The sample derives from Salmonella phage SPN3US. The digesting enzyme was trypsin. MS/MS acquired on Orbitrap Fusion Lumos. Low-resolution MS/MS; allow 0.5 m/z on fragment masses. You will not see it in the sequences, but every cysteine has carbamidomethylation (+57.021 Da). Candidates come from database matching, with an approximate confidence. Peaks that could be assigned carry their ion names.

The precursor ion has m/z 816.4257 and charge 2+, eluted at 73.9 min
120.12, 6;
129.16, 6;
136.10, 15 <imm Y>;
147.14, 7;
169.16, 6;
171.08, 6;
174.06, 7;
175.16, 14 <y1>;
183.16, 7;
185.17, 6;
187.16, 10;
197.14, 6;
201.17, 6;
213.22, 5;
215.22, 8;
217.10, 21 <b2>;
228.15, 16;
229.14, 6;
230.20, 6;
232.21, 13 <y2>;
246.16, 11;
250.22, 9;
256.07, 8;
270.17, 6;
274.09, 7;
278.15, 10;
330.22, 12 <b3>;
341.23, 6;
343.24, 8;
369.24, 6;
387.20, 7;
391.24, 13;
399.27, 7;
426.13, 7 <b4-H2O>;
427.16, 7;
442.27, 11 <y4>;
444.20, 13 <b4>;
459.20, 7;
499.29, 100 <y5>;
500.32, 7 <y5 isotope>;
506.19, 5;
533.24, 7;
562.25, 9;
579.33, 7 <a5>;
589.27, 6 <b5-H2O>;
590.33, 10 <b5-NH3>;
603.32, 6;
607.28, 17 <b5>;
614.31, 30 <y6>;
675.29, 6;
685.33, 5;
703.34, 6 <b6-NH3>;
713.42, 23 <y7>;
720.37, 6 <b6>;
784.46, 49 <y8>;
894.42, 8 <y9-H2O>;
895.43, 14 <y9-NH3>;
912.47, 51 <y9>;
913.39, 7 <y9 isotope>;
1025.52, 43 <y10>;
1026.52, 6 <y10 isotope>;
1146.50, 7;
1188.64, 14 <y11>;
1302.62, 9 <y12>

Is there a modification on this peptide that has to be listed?
No, there is none to report.

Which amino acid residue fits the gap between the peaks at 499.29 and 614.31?
Delta = 115.02; match: aspartate (D) (residue mass 115.03).

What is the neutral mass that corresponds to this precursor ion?
Applying (m/z − 1.00728) × 2 yields 1630.837 Da.

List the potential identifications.
* TDLNYLQAVDGPIGR 99%

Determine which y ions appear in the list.
y1, y2, y4, y5, y6, y7, y8, y9, y10, y11 and y12.